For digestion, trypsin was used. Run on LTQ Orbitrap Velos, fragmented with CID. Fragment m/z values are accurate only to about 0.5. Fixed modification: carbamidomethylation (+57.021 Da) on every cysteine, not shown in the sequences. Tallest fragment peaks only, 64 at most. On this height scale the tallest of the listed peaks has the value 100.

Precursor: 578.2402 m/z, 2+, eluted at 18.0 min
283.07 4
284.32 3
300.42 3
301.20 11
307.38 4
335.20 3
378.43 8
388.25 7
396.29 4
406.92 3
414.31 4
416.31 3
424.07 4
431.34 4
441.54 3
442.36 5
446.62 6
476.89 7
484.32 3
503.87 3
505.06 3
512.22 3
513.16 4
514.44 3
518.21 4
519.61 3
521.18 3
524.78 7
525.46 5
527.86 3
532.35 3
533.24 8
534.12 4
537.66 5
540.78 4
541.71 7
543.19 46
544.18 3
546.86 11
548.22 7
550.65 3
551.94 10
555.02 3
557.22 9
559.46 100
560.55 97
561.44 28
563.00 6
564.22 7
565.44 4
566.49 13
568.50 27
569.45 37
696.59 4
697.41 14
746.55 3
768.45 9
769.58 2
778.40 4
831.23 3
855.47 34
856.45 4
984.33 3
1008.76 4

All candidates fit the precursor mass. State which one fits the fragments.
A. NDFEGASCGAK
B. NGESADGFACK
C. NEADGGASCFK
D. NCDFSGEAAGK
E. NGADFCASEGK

Option B, NGESADGFACK. b and y ions matched to peaks: 2 for A, 11 for B, 4 for C, 4 for D and 3 for E.

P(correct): 99%
Peak annotations: 569.45: parent-H2O++; 855.47: y(8); 697.41: y(6); 301.20: b(3); 768.45: y(7); 557.22: b(6)-NH3; 388.25: b(4); 525.46: y(4); 778.40: b(8); 856.45: y(8) isotope; 307.38: y(2); 769.58: y(7) isotope